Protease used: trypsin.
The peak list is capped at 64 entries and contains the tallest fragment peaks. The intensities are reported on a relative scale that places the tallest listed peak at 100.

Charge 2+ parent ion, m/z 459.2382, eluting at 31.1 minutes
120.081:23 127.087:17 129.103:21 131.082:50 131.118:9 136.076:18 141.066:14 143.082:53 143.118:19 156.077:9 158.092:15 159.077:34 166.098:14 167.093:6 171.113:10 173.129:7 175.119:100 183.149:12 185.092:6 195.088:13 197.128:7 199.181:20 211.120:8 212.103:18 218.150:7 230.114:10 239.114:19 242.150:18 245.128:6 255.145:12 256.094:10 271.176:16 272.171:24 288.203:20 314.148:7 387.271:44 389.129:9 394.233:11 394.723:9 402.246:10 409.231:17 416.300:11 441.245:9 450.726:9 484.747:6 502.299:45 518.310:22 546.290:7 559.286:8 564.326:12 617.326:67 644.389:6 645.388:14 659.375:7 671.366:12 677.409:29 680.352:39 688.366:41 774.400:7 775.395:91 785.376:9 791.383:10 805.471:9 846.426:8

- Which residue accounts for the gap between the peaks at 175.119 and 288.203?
  The interval measures 113.084 and matches leucine or isoleucine (L/I), residue mass 113.084.

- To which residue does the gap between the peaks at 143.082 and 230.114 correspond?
  gap=87.032; residue=serine (S); residue mass=87.032

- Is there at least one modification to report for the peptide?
  None.

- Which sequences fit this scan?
  * AASADDVLR 99%

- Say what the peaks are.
  175.119 is y(1), 288.203 is y(2), 387.271 is y(3), 502.299 is y(4), 617.326 is y(5), 688.366 is y(6), 775.395 is y(7), 846.426 is y(8), 143.082 is b(2), 230.114 is b(3), 158.092 is y(1)-NH3, 271.176 is y(2)-NH3, 212.103 is b(3)-H2O, 450.726 is p-NH3^2, 131.082 is AS-CO internal, 141.066 is AS-H2O internal, 159.077 is AS internal, 389.129 is SADD internal